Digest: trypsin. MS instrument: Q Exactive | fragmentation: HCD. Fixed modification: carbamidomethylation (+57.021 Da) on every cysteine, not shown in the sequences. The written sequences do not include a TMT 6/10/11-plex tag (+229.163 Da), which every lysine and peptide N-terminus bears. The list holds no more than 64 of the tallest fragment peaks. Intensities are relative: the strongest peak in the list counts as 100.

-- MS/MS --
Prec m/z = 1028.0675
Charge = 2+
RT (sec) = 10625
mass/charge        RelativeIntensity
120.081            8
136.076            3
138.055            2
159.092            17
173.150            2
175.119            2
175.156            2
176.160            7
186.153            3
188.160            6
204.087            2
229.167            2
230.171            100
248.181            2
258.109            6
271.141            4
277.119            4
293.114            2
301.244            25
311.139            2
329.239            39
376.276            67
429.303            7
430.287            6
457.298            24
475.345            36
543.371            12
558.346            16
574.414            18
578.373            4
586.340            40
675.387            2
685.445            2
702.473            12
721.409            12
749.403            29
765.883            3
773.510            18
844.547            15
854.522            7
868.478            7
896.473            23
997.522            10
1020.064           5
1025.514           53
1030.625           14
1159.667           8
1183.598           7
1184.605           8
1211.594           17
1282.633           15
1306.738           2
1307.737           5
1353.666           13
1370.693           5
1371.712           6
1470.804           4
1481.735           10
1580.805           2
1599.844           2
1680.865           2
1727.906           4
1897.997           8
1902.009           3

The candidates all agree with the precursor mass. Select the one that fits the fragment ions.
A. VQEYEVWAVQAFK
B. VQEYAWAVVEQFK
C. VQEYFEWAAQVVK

Pick C, VQEYFEWAAQVVK. The b and y ion matches total 6 for A, 6 for B and 20 for C.

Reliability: secure
Marked peaks: 230.171 = intact tag | 376.276 = y1 | 1025.514 = b6 | 586.340 = b3 | 329.239 = b1 | 475.345 = y2 | 749.403 = b4 | 301.244 = a1 | 457.298 = b2 | 896.473 = b5 | 773.510 = y5 | 574.414 = y3 | 159.092 = immonium W | 1211.594 = b7 | 558.346 = a3 | 844.547 = y6 | 1282.633 = b8 | 1030.625 = y7 | 1353.666 = b9 | 721.409 = a4 | 702.473 = y4 | 997.522 = a6 | 1481.735 = b10 | 1184.605 = a7+i | 1159.667 = y8 | 120.081 = immonium F | 868.478 = a5 | 1183.598 = a7 | 429.303 = a2 | 258.109 = internal QE | 277.119 = internal FE | 271.141 = internal AAQ | 136.076 = immonium Y | 1306.738 = y9 | 685.445 = y4-NH3 | 1580.805 = b11 | 293.114 = internal EY | 311.139 = internal YF